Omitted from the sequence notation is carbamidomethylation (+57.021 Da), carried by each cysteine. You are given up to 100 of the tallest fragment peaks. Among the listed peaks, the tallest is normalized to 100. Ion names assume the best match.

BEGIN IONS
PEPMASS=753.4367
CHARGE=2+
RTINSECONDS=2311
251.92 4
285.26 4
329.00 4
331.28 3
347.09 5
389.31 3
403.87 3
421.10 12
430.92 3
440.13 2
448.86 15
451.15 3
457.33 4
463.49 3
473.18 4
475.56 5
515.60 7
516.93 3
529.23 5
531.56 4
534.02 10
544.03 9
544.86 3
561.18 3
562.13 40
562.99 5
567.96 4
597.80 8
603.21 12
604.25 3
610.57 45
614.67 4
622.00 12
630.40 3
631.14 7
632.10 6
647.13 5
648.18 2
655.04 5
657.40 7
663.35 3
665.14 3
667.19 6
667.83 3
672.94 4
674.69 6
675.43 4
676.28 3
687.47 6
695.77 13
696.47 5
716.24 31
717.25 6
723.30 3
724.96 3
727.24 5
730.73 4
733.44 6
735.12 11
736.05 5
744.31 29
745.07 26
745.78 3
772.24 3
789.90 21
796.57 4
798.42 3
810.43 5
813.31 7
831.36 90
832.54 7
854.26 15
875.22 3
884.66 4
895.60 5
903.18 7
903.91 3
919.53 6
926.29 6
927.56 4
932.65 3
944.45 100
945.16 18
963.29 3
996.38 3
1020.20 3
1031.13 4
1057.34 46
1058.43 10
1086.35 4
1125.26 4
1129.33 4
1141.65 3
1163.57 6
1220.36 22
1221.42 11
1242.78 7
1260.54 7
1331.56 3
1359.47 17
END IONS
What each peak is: 347.09 -> y(3) +TVK; 603.21 -> y(5) +QK; 716.24 -> y(6) +L; 831.36 -> y(7) +D; 944.45 -> y(8) +I; 1057.34 -> y(9) +I; 1220.36 -> y(10) +Y; 610.57 -> y(10)²⁺; 695.77 -> y(12)²⁺ +GI; 448.86 -> b(4); 562.13 -> b(5) +I; 903.18 -> b(8) +IDL; 1260.54 -> b(11) +QKT; 1359.47 -> b(12) +V; 329.00 -> y(3)-H2O; 813.31 -> y(7)-H2O; 926.29 -> y(8)-H2O; 430.92 -> b(4)-H2O; 544.03 -> b(5)-H2O; 772.24 -> b(7)-H2O; 421.10 -> a(4); 534.02 -> a(5); 744.31 -> prec-H2O²⁺; 544.86 -> b(5)-H2O isotope; 562.99 -> b(5) isotope; 604.25 -> y(5) isotope; 717.25 -> y(6) isotope; 832.54 -> y(7) isotope; 1058.43 -> y(9) isotope; 1221.42 -> y(10) isotope
Leading candidate: N(+0.98)GIYIIDLQKTVK
How sure: near certain
Modifications: deamidation on N1
Precursor mass error: +5.8 ppm
Share of listed intensity explained: 61%
Protein's organism: Trichococcus patagoniensis
Residues whose order the peaks leave open: G2-I3, Q9-K10

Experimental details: Sample organism: Trichococcus patagoniensis. Experimental condition: strain: DSM 18806T; material: cells; treatment: growth at 30 °C; extract: French press lysate, in-gel tryptic digest; fraction: gel slice c. Digested with trypsin. Run on LTQ Orbitrap, fragmented with CID. Fragment tolerance: 0.5 m/z.